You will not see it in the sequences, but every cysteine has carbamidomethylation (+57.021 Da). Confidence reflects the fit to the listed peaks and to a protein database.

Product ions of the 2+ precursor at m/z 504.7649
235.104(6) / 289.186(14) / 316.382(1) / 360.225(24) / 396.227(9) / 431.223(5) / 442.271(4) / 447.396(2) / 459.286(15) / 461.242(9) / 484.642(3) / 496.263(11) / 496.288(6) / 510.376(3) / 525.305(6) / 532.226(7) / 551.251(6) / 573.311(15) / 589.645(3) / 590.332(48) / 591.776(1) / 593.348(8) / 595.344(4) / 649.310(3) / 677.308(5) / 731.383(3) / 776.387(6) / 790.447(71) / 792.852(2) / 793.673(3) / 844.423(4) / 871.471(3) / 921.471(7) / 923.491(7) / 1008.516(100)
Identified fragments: 289.19 (y3); 360.23 (y4); 459.29 (y5); 590.33 (y6); 790.45 (y7); 921.47 (y8); 461.24 (y8²⁺); 649.31 (b5); 442.27 (y5-NH3); 573.31 (y6-NH3); 532.23 (b4-H2O); 1008.52 (parent)
Proposed sequence: SMK[+72.0211]MVAAAK
Assignment confidence: likely, 75%
Neutral mass: 1007.515 Da

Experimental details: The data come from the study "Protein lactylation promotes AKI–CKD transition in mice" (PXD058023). Biological source: Mus musculus. The sample: material: kidney. Protein digestion was performed with trypsin. Mass spectrometer used: timsTOF Pro. Processing: isotope clusters collapsed and converted to charge 1; other peaks left as measured.